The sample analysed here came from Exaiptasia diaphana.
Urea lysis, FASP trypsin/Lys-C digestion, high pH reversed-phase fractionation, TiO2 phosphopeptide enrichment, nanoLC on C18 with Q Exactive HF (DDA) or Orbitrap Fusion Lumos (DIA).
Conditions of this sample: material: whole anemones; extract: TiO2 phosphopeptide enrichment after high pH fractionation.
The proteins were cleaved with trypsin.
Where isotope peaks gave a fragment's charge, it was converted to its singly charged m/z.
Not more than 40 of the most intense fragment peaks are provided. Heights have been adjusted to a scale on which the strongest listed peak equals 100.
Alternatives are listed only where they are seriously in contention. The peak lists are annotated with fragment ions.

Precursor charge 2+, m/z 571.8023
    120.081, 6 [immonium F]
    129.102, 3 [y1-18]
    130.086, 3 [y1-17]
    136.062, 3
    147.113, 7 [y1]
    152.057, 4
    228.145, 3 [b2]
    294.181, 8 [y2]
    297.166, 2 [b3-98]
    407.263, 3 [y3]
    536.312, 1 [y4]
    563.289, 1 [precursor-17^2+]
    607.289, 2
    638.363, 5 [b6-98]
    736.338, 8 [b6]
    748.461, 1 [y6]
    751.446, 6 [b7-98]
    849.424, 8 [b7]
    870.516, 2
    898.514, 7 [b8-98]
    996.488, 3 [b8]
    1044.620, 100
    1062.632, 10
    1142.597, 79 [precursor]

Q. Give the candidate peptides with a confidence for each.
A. {"RAS[+79.9663]LVELFK": "99%"}

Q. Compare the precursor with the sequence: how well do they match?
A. Theory gives m/z 571.8021; the error is then +0.3 ppm.

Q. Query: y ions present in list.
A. y1, y2, y3, y4 and y6.